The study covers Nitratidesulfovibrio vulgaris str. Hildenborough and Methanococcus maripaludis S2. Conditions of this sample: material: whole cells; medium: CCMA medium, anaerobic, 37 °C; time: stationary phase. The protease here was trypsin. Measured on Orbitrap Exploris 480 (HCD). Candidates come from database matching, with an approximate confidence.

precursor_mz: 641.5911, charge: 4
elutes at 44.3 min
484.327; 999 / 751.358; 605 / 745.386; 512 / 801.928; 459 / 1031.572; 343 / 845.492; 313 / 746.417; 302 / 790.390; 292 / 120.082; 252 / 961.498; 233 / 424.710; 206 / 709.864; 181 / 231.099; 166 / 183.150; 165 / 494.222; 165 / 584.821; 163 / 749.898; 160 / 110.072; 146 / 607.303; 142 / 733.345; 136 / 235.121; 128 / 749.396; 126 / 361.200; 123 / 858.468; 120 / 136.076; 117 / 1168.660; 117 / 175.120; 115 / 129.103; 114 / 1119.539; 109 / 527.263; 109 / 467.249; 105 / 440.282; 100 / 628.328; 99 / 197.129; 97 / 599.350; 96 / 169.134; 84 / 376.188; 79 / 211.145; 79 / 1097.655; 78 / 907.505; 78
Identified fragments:
m/z 175.120: y1
m/z 484.327: y4
m/z 599.350: y5
m/z 746.417: y6
m/z 845.492: y7
m/z 1031.572: y8
m/z 584.821: y9(2+)
m/z 628.328: y10(2+)
m/z 709.864: y11(2+)
m/z 745.386: y12(2+)
m/z 801.928: y13(2+)
m/z 858.468: y14(2+)
m/z 235.121: b2
m/z 494.222: b4
m/z 607.303: b5
m/z 751.358: b7
m/z 376.188: b7(2+)
m/z 424.710: b8(2+)
m/z 961.498: b9
m/z 733.345: b7-H2O
m/z 183.150: int(PI-CO)
m/z 211.145: int(PI)
m/z 110.072: H immonium
m/z 120.082: F immonium
m/z 136.076: Y immonium
Proposed peptide: PHMQLSGPILAYSHWVFDPLVR
Conf.: 99%
PTMs: none; Elemental formula: C121H179N31O29S; Calculated monoisotopic mass: 2562.3206 Da; Explained intensity: 77%; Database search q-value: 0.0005; Protein match: Oligopeptide/dipeptide ABC transporter, periplasmic oligopeptide/dipeptide-binding protein (DVU_0169, Q72FP4); Position in protein: 43-64; Organism: Nitratidesulfovibrio vulgaris; Stretches of unproven order: P1-H2, M3-Q4, S6-G7, P19-V21